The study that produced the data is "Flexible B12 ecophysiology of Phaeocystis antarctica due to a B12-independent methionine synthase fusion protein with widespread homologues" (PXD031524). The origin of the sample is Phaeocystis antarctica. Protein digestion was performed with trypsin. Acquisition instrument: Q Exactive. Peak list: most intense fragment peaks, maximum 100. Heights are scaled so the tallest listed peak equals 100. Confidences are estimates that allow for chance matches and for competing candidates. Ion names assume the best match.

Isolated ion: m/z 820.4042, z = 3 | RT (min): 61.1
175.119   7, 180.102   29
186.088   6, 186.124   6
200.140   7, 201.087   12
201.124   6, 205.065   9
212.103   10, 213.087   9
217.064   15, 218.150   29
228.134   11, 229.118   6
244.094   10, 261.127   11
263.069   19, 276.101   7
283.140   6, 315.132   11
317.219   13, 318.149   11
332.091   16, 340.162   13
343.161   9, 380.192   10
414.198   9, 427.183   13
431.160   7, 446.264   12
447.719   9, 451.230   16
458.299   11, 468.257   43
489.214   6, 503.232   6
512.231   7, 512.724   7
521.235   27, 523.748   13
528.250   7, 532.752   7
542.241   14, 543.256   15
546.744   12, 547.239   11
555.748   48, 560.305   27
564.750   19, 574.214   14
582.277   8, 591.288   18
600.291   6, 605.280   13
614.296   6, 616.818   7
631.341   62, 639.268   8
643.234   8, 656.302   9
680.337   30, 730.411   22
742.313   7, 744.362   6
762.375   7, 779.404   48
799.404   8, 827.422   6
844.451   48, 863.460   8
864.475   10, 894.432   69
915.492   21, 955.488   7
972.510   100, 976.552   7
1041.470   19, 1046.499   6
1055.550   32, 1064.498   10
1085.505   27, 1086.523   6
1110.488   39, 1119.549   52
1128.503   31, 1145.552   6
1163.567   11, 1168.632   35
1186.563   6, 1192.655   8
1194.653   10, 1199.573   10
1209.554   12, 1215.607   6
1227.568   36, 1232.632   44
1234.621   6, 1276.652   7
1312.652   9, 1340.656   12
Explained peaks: 186.088 internal NA, 186.124 b2, 200.140 y2-H2O, 201.124 y2-NH3, 205.065 internal M(ox)G, 212.103 internal PN, 213.087 internal PD, 218.150 y2, 229.118 internal EV, 244.094 internal NE, 261.127 internal LM(ox), 263.069 internal DM(ox), 276.101 internal M(ox)GA, 283.140 internal PNA, 315.132 internal ANE, 317.219 y3, 318.149 internal LM(ox)G, 340.162 internal GPNA, 343.161 internal NEV, 380.192 b4-NH3, 414.198 internal VANE, 427.183 internal PDVD, 446.264 y4, 447.719 b9²⁺, 451.230 b5-NH3, 468.257 b5, 512.231 b10-H2O²⁺, 512.724 b10-NH3²⁺, 521.235 b10²⁺, 555.748 b11-H2O²⁺, 560.305 y5, 564.750 b11²⁺, 574.214 internal PDVDM(ox), 605.280 b12-H2O²⁺, 616.818 y12²⁺, 631.341 y6, 680.337 b7, 730.411 y7, 762.375 b8-NH3, 779.404 b8, 827.422 y8-NH3, 844.451 y8, 894.432 b9, 915.492 y9, 955.488 y10-NH3, 972.510 y10, 1041.470 b10, 1055.550 y11-CH4SO, 1064.498 b11-CH4SO, 1110.488 b11-H2O, 1119.549 y11, 1128.503 b11, 1163.567 b12-CH4SO, 1168.632 y12-CH4SO, 1199.573 a12, 1209.554 b12-H2O, 1215.607 y12-NH3, 1227.568 b12, 1232.632 y12, 1276.652 b13-CH4SO, 1312.652 a13, 1340.656 b13
Possible sequences:
1. KGPNAPDVDM(ox)SVLM(ox)GANVANEVAK, probability 0.99
Modified residues: oxidation on M10 and oxidation on M14
Elemental formula: C102H171N29O37S2
Calculated mass: 2458.1832 Da
Precursor error: +3.1 ppm
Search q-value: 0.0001
From protein: Glycerol-3-phosphate dehydrogenase [NAD(+)] (PANT1444_LOCUS14174, A0A7S0EYM2)